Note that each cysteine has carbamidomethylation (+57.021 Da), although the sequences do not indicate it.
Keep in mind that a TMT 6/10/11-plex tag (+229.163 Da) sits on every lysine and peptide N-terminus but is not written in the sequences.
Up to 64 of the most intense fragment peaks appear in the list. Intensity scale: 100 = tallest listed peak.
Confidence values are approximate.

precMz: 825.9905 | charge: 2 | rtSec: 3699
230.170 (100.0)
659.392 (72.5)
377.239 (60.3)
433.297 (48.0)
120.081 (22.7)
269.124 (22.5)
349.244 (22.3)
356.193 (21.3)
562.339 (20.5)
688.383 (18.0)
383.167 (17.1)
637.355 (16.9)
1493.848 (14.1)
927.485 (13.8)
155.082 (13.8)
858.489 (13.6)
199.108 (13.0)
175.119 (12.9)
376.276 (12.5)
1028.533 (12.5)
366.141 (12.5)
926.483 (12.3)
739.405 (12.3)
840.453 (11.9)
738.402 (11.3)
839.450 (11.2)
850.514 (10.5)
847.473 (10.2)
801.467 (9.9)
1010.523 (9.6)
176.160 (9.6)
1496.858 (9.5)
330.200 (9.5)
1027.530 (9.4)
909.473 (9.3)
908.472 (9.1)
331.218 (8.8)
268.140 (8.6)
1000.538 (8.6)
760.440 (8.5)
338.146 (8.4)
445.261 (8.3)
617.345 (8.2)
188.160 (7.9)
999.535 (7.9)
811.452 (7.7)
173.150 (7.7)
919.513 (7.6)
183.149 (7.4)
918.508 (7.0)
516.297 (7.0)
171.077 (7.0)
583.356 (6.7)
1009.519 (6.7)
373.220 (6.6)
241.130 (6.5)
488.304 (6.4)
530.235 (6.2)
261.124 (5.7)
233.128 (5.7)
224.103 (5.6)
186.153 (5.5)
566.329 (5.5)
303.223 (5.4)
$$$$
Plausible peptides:
- TNATAIGPIPLPTR (99%)
Chemical formula: C71[13C]4H128N19[15N]O21
Calculated mass: 1649.9667 Da
Mass error: -0.2 ppm
Intensity explained: 27%
Bond coverage: 10 of 13
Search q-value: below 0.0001
From protein: Small ribosomal subunit protein uS10 (rpsJ, Q31PV6)
Taxon: Synechococcus elongatus
Observed mass: 1649.966 Da
Stretches of unproven order: P8-I9, P10-L11, P12-T13
What each peak is: 175.12 -> y_1 +R, 373.22 -> y_3 +PT, 583.36 -> y_5 +PL, 850.51 -> y_8 +GPI, 331.22 -> b_1 +T, 445.26 -> b_2 +N, 516.30 -> b_3 +A, 617.35 -> b_4 +T, 688.38 -> b_5 +A, 801.47 -> b_6 +I, 858.49 -> b_7 +G, 356.19 -> y_3-NH3, 566.33 -> y_5-NH3, 303.22 -> a_1, 488.30 -> a_3, 230.17 -> intact tag
Likely also present: FPYTTSTPGNNFASTPEGK/3 at m/z 825.42, with 376.28 -> y_1, 433.30 -> y_2, 562.34 -> y_3, 637.36 -> b_3, 659.39 -> y_4, 738.40 -> b_4, 760.44 -> y_5, 839.45 -> b_5, 847.47 -> y_6, 918.51 -> y_7, 926.48 -> b_6, 1027.53 -> b_7

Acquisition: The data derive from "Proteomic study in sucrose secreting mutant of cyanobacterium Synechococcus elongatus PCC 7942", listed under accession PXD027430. Taxon: Synechococcus elongatus PCC 7942 = FACHB-805. Sample details: strain: PCC 7942. The peptides result from digestion with trypsin. The instrument used was Q Exactive HF.